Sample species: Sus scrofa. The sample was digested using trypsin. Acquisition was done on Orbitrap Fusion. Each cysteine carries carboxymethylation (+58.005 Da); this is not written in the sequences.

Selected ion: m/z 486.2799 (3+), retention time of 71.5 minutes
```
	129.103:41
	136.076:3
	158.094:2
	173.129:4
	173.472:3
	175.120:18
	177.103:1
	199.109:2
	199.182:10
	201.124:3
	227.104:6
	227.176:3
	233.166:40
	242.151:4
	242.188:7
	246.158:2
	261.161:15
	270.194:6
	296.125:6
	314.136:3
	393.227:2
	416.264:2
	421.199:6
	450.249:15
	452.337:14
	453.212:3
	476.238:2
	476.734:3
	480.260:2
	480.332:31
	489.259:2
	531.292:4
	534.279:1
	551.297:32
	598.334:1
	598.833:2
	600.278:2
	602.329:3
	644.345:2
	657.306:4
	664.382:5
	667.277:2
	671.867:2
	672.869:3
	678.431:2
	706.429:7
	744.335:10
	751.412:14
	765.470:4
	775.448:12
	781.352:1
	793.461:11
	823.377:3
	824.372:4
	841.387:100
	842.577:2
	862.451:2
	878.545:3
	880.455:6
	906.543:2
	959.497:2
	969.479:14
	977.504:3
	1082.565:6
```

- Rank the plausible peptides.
  RLPIPESITGFAR (0.99)

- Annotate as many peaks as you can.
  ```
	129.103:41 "?"
	136.076:3 "?"
	158.094:2 "y1-NH3"
	173.129:4 "?"
	173.472:3 "?"
	175.120:18 "y1"
	177.103:1 "?"
	199.109:2 "?"
	199.182:10 "?"
	201.124:3 "?"
	227.104:6 "?"
	227.176:3 "?"
	233.166:40 "?"
	242.151:4 "?"
	242.188:7 "?"
	246.158:2 "y2"
	261.161:15 "?"
	270.194:6 "b2"
	296.125:6 "internal PES-H2O"
	314.136:3 "internal PES"
	393.227:2 "y3"
	416.264:2 "?"
	421.199:6 "?"
	450.249:15 "y4"
	452.337:14 "a4"
	453.212:3 "?"
	476.238:2 "?"
	476.734:3 "?"
	480.260:2 "?"
	480.332:31 "b4"
	489.259:2 "y9++"
	531.292:4 "?"
	534.279:1 "?"
	551.297:32 "y5"
	598.334:1 "?"
	598.833:2 "?"
	600.278:2 "?"
	602.329:3 "?"
	644.345:2 "?"
	657.306:4 "?"
	664.382:5 "y6"
	667.277:2 "?"
	671.867:2 "?"
	672.869:3 "?"
	678.431:2 "a6"
	706.429:7 "b6"
	744.335:10 "?"
	751.412:14 "y7"
	765.470:4 "a7"
	775.448:12 "b7-H2O"
	781.352:1 "?"
	793.461:11 "b7"
	823.377:3 "?"
	824.372:4 "?"
	841.387:100 "?"
	842.577:2 "?"
	862.451:2 "y8-H2O"
	878.545:3 "a8"
	880.455:6 "y8"
	906.543:2 "b8"
	959.497:2 "y9-H2O"
	969.479:14 "?"
	977.504:3 "y9"
	1082.565:6 "?"
```
Probably co-isolated: LFIIKPSGFYDR (3+, m/z 485.94): 261.161 b2 | 453.212 y3 | 600.278 y4 | 657.306 y5 | 744.335 y6 | 841.387 y7 | 969.479 y8 | 1082.565 y9